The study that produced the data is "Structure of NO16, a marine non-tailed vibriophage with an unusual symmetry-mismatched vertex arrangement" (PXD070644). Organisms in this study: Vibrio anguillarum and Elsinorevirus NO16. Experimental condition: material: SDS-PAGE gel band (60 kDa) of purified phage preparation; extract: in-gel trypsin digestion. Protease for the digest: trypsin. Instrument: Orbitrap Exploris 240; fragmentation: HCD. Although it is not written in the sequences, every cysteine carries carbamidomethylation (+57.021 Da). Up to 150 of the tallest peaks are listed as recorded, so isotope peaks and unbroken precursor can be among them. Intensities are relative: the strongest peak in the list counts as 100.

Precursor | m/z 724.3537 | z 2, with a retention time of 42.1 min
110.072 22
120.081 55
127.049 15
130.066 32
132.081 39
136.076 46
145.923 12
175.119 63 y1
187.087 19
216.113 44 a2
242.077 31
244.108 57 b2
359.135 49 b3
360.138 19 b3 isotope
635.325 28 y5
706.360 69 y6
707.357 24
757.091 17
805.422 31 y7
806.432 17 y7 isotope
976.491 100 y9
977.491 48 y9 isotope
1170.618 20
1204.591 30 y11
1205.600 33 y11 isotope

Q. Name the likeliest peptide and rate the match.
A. GWDLGNVASMLER
Match confidence: confident, 99%

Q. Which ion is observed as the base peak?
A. The peak at m/z 976.491 is assigned to y9, which represents the last 9 residues (GNVASMLER), charge 1+.

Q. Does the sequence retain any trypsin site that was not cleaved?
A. No.

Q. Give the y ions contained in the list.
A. y1, y5, y6, y7, y9 and y11.